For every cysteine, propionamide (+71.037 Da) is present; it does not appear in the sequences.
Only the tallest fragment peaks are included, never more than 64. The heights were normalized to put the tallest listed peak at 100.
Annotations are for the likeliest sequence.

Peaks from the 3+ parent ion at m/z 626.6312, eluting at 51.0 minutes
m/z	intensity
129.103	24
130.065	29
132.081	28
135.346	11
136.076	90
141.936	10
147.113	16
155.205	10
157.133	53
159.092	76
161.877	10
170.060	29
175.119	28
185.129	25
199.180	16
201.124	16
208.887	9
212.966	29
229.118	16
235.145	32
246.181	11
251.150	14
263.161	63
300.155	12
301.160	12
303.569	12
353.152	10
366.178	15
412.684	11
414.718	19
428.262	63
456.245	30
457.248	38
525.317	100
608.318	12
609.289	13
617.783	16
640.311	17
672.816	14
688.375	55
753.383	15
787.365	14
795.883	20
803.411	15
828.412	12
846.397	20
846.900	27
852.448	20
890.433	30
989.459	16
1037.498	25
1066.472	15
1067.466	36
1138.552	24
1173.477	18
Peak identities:
175.119  y1 +R
428.262  y4 +PGV
525.317  y5 +P
263.161  y5^2
688.375  y6 +Y
803.411  y7 +D
890.433  y8 +S
1037.498  y9 +F
1138.552  y10 +T
795.883  y14^2
846.397  y15^2 +T
672.816  y12-18^2
787.365  y14-17^2
201.124  internal EV-28
229.118  internal EV
136.076  immonium Y
159.092  immonium W
846.900  y15^2+i
Proposed peptide: WTEVSHTFSDYPPGVR
Probability correct: 0.99
Elemental formula: C86H120N22O26
Mass error: -1.4 ppm
Share of listed intensity explained: 50%
Protein match: F-box only protein 6 (FBXO6, Q3SX24)
Protein positions: 206-221
Neutral mass: 1876.872 Da
Residues the ladder does not order: E3-H6, P13-V15

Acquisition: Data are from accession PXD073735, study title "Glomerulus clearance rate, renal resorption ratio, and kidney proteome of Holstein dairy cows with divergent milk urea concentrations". The origin of the sample is Bos taurus. Sample conditions: strain: German Holstein; material: kidney cortex and medulla; medium: total mixed ration, 15% crude protein. Digestion was done with trypsin. The data come from Q Exactive HF.